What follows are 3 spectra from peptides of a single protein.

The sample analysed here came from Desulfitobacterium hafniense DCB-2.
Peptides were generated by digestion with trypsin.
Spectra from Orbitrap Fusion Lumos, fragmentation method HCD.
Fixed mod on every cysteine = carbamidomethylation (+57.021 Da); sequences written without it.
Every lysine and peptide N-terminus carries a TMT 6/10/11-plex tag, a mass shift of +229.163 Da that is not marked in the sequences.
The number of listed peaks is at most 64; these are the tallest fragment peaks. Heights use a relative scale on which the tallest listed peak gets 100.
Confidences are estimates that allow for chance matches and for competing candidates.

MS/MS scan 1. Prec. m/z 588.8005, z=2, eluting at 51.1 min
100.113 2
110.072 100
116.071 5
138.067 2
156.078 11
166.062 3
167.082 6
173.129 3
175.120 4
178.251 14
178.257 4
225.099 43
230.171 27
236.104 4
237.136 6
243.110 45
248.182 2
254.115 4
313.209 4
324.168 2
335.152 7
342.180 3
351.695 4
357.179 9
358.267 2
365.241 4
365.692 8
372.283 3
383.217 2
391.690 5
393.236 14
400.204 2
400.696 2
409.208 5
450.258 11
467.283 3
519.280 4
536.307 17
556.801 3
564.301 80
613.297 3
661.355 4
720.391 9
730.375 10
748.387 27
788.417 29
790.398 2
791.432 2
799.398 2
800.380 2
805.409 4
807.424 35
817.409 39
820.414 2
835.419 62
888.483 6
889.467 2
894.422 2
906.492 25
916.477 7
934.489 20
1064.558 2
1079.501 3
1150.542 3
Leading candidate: YGNPSSVHS (99%)
Fragment annotation: 110.072 immonium H; 225.099 y2-18; 230.171 intact tag; 237.136 internal-VH; 243.110 y2; 324.168 y3-18; 342.180 y3; 365.241 a1; 393.236 b1; 450.258 b2; 536.307 a3; 564.301 b3; 613.297 y6; 661.355 b4; 720.391 a5; 730.375 b5-18; 748.387 b5; 807.424 a6; 817.409 b6-18; 835.419 b6; 906.492 a7; 916.477 b7-18; 934.489 b7

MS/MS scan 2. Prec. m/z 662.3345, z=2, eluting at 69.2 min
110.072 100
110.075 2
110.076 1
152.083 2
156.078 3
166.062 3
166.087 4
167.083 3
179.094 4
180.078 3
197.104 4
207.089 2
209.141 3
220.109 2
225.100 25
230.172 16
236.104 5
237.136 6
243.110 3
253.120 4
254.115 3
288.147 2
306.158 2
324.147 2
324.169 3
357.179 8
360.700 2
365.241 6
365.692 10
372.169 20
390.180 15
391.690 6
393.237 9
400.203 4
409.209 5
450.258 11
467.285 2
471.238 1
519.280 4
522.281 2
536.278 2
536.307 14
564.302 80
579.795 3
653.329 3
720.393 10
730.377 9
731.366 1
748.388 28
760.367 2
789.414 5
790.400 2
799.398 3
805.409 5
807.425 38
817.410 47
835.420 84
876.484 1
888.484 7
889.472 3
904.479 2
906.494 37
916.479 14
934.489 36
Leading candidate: YGNPSSVHSF (99%)
Fragment annotation: 110.072 immonium H; 166.087 y1; 197.104 internal-HS-28; 207.089 internal-HS-18; 209.141 internal-VH-28; 225.100 internal-HS; 230.172 intact tag; 237.136 internal-VH; 253.120 y2; 306.158 internal-SVH-18; 324.169 internal-SVH; 365.241 a1; 372.169 y3-18; 390.180 y3; 393.237 b1; 450.258 b2; 471.238 y4-18; 536.278 b8^2+; 536.307 a3; 564.302 b3; 579.795 b9^2+; 653.329 parent-18^2+; 720.393 a5; 730.377 b5-18; 731.366 b5-17; 748.388 b5; 760.367 y7; 807.425 a6; 817.410 b6-18; 835.420 b6; 906.494 a7; 916.479 b7-18; 934.489 b7

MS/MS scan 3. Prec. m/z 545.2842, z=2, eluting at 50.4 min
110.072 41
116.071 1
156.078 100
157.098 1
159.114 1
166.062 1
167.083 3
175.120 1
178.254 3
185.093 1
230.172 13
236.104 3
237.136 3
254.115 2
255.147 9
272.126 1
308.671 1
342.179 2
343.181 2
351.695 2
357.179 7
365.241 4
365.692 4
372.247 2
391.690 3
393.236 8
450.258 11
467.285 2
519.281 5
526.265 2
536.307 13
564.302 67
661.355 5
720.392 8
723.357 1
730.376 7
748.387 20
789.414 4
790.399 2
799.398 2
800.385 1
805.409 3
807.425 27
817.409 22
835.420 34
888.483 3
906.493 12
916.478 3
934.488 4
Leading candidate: YGNPSSVH (99%)
Fragment annotation: 110.072 immonium H; 156.078 y1; 157.098 internal-PS-28; 167.083 internal-PS-18; 185.093 internal-PS; 230.172 intact tag; 237.136 y2-18; 254.115 internal-PSS-18; 255.147 y2; 272.126 internal-PSS; 342.179 y3; 365.241 a1; 393.236 b1; 450.258 b2; 526.265 y5; 536.307 a3; 564.302 b3; 661.355 b4; 720.392 a5; 730.376 b5-18; 748.387 b5; 807.425 a6; 817.409 b6-18; 835.420 b6; 906.493 a7; 916.478 b7-18; 934.488 b7

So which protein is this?
Cysteine desulfurase IscS (iscS, B8FQR1).

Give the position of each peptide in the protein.
YGNPSSVH (30-37), YGNPSSVHS (30-38), YGNPSSVHSF (30-39).

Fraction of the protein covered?
Sequence coverage: 10/400 residues, 2%.